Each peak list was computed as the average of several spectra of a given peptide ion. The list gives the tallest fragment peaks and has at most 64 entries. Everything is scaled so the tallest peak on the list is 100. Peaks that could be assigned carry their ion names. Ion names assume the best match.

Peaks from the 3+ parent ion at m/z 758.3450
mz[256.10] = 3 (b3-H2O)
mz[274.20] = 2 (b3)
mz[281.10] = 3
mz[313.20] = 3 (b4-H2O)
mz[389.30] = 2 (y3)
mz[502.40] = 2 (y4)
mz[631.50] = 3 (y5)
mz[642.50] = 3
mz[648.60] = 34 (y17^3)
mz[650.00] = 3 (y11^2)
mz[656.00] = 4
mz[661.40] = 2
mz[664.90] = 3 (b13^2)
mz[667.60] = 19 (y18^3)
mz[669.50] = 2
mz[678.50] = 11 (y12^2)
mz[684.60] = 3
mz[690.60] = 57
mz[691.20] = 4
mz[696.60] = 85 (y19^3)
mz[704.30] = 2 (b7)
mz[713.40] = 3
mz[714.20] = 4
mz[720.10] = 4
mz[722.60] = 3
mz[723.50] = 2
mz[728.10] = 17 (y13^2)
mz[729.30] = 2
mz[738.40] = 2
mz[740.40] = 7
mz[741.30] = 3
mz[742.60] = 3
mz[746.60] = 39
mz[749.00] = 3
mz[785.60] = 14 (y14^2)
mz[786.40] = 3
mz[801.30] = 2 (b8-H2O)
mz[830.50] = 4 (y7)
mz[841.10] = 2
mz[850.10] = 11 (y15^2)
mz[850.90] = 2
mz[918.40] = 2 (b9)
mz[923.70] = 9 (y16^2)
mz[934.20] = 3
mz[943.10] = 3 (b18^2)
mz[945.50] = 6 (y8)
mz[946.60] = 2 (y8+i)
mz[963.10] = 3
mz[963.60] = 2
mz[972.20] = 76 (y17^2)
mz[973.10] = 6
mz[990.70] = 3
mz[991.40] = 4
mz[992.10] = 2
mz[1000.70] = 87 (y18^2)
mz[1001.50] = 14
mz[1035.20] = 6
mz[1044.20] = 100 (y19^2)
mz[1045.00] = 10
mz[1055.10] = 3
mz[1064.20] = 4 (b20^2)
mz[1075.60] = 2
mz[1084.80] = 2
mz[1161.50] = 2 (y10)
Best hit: DASGPFEDVGHSEDAQELLEK
How sure: very strong
Elemental formula: C96H145N25O39
Monoisotopic mass: 2272.0131 Da
Organism: Schizosaccharomyces pombe

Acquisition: This sample is of Schizosaccharomyces pombe origin. Fragmentation method: CID. Fragment masses are of low resolution, good to about 0.5 m/z.